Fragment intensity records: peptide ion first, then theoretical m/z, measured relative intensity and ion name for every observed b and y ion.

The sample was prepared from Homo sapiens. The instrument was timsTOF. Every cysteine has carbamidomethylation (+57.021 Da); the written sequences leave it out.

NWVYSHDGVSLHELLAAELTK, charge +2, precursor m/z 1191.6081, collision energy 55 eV
361.245	70	y3
490.287	60	y4
561.324	82	y5
563.261	30	b4
632.361	100	y6
745.445	28	y7
787.352	43	b6
902.379	56	b7
1058.469	24	b9

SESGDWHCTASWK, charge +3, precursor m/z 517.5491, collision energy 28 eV
333.192	10	y2
420.224	52	y3
538.243	90	y8²⁺
592.309	10	y5
624.267	100	y10²⁺
667.783	49	y11²⁺
732.304	85	y12²⁺
752.340	93	y6
889.398	75	y7

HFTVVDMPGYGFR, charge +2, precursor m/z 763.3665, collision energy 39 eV
285.135	52	b2
322.187	100	y2
386.182	68	b3
485.251	47	b4
584.319	25	b5
696.346	77	y6
699.346	54	b6
827.387	51	y7
830.387	50	b7
942.414	27	y8
984.461	66	b9
1041.482	72	y9
1140.551	46	y10
1241.598	33	y11